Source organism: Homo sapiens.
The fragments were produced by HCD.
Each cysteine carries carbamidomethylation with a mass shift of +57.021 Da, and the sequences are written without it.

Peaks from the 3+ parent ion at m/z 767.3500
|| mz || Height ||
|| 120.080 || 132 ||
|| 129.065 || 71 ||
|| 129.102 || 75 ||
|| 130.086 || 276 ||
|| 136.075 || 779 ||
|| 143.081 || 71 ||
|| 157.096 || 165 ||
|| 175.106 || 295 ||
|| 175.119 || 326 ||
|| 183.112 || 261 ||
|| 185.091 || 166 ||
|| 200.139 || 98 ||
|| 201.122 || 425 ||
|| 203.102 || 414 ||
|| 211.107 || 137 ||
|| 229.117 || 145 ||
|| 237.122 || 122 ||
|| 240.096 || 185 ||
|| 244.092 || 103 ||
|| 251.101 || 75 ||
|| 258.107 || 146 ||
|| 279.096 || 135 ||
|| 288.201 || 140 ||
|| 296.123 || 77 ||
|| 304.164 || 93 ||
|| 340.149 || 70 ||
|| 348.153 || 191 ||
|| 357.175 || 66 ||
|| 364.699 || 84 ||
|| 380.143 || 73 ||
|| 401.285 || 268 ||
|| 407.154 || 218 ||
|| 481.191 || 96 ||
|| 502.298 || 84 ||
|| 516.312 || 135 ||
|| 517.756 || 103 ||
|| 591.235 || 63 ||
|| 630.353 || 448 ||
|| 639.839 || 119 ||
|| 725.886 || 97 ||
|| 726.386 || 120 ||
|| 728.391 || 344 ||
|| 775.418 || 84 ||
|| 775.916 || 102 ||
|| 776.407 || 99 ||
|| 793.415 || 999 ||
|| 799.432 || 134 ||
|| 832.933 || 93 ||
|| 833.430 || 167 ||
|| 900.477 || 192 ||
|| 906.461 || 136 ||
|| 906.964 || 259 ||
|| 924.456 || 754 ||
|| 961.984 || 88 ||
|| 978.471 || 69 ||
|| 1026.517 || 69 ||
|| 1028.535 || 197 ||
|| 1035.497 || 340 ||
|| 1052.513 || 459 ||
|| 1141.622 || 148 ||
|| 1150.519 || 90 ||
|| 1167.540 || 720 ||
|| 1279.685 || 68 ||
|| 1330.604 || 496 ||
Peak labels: 175.119 = y1+ +R; 288.201 = y2+ +L; 401.285 = y3+ +L; 516.312 = y4+ +D; 630.353 = y5+ +N; 793.415 = y6+ +Y; 924.456 = y7+ +M; 1052.513 = y8+ +Q; 1167.540 = y9+ +D; 1330.604 = y10+ +Y; 517.756 = y8-H2O++; 1150.519 = y9-NH3+; 175.106 = int(TT-CO); 185.091 = int(TT-H2O); 201.122 = int(DL-CO); 203.102 = int(TT); 229.117 = int(DL); 244.092 = int(DQ); 251.101 = int(YD-CO); 279.096 = int(YD); 380.143 = int(TYD); 407.154 = int(YDQ); 481.191 = int(TTYD); 120.080 = imm. F; 136.075 = imm. Y
Leading candidate: N[+0.9840]VYDFKTTYDQMYNDLLR (90%); alternatively NVYDFKTTYDQMYNDLLR as its M+1 isotope (10%)
Mods: deamidation on N1
Error: -8.0 ppm
Explained intensity: 60%
Bond coverage: 10 of 17
From protein: RNA polymerase II subunit A C-terminal domain phosphatase SSU72 (SSU72, Q9NP77)
Residues: 53-70
Species: Homo sapiens
Observed mass: 2299.028 Da
Stretches of unproven order: N1-T8